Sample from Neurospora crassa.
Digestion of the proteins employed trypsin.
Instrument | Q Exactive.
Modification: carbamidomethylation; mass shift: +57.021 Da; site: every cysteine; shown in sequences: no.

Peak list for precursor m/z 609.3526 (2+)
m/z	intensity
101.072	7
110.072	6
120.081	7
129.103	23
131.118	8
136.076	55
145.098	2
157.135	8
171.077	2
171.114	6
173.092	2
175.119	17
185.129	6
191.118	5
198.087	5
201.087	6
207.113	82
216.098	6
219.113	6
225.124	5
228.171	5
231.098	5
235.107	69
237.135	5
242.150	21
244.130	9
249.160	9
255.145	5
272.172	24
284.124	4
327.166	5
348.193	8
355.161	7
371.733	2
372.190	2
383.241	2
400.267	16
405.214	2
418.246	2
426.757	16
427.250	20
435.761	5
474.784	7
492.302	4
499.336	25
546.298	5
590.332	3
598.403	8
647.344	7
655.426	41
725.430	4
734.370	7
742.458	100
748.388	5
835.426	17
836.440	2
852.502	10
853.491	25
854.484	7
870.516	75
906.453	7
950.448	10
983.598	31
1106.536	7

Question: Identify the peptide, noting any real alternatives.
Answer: {"AYIQSGVVKPR": 0.99}

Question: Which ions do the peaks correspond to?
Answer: {"175.119": "y1", "272.172": "y2", "400.267": "y3", "499.336": "y4", "598.403": "y5", "655.426": "y6", "742.458": "y7", "371.733": "y7++", "870.516": "y8", "435.761": "y8++", "983.598": "y9", "492.302": "y9++", "235.107": "b2", "348.193": "b3", "255.145": "y2-NH3", "383.241": "y3-NH3", "725.430": "y7-NH3", "852.502": "y8-H2O", "853.491": "y8-NH3", "426.757": "y8-H2O++", "427.250": "y8-NH3++", "207.113": "a2", "198.087": "QS-H2O internal", "216.098": "QS internal", "228.171": "VK internal", "242.150": "IQ internal", "244.130": "SGV internal", "372.190": "QSGV internal", "405.214": "YIQ internal", "101.072": "immonium Q", "136.076": "immonium Y"}

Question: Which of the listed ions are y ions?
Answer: y1, y2, y3, y4, y5, y6, y7, y8 and y9.

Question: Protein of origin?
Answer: Carbamoyl phosphate synthase arginine-specific large chain, mitochondrial (arg-3, Q7SH52), residues 76 to 86.

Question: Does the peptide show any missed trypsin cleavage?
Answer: No missed sites.

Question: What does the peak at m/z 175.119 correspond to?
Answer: m/z 175.119 is y1: the last residue (R), charge 1+.